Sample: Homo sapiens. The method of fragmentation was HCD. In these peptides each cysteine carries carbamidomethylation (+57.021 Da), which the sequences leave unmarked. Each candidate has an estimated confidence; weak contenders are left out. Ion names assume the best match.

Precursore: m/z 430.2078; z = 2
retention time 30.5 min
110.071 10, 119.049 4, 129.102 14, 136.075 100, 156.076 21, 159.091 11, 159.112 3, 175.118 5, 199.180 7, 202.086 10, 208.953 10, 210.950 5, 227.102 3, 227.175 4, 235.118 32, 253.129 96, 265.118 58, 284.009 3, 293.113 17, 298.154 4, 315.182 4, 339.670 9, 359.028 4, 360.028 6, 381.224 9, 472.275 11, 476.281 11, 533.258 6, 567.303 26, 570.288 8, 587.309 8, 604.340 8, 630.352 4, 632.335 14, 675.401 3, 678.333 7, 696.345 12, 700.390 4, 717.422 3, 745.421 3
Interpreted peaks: y1 at 156.076 | y2 at 253.129 | y3 at 381.224 | y4 at 567.303 | y5 at 696.345 | b2 at 293.113 | y2-H2O at 235.118 | y5-H2O at 678.333 | y5-H2O++ at 339.670 | a2 at 265.118 | internal-WK at 315.182 | imm(H) at 110.071 | imm(Y) at 136.075 | imm(W) at 159.091
Rank 1: YEWKPH
Confidence: confident, 99%
Error: -1.6 ppm | Protein's organism: Homo sapiens | Measured neutral mass: 858.401 Da